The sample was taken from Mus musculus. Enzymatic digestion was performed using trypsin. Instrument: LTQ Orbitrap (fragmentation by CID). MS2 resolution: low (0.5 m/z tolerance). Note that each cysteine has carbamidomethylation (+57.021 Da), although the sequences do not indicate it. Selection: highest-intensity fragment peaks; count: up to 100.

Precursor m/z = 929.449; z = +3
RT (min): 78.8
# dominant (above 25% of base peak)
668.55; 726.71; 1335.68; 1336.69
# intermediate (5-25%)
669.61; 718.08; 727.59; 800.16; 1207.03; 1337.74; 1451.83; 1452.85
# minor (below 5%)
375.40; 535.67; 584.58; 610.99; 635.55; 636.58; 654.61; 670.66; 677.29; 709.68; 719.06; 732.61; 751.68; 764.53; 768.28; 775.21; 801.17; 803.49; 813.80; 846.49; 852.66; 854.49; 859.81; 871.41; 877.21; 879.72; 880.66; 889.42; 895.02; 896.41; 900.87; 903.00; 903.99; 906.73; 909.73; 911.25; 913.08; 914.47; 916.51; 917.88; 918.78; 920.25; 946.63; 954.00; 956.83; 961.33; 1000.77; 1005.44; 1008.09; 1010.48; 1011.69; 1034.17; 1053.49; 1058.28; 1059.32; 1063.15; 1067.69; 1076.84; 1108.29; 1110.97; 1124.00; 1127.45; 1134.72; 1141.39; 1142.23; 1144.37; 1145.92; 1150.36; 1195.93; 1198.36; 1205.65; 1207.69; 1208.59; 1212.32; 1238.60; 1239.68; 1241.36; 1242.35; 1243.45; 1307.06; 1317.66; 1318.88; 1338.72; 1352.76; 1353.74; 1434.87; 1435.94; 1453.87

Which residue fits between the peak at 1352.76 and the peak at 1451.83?
The spacing comes out at 99.07. That corresponds to valine (V), residue mass 99.07.

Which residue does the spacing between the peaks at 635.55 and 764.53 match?
It works out to 128.98, which fits glutamate (E) (residue mass 129.04).

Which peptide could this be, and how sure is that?
* LPPLNSETGGNSANVPDLMDEFIAER (99%)

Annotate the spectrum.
{"375.40": "y3", "635.55": "y5", "726.71": "b15^2", "764.53": "y6", "909.73": "b9", "911.25": "y16^2", "1010.48": "y8", "1242.35": "b24^2", "1335.68": "y11", "1336.69": "y11+i", "1352.76": "b14", "1353.74": "b14+i", "1451.83": "b15", "1452.85": "b15+i"}